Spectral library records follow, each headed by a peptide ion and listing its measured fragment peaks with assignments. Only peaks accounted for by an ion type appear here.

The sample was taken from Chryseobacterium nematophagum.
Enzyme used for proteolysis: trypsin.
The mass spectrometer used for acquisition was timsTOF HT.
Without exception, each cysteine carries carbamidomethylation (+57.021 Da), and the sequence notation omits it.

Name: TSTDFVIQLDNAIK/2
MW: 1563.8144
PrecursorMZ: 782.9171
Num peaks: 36
272.124 2 b3-H2O
286.103 1 internal STD-H2O
290.132 1 b3
304.114 1 internal STD
331.234 1 y3
362.171 2 internal DFV
364.150 7 internal TDF
387.151 6 b4-H2O
405.162 12 b4
414.198 2 internal LDNA
445.277 6 y4
451.181 4 internal STDF
463.220 7 internal TDFV
524.234 12 a5
534.220 13 b5-H2O
552.230 14 b5
560.304 16 y5
623.303 8 a6
633.288 13 b6-H2O
651.298 23 b6
673.388 25 y6
736.388 2 a7
746.375 5 b7-H2O
764.383 5 b7
801.447 60 y7
892.439 3 b8
897.506 3 y8-NH3
914.531 100 y8
996.571 2 y9-NH3
1005.525 2 b9
1013.598 43 y9
1160.668 18 y10
1275.695 9 y11
1305.629 2 b12
1358.734 6 y12-H2O
1376.744 9 y12
Chance of being right: 99%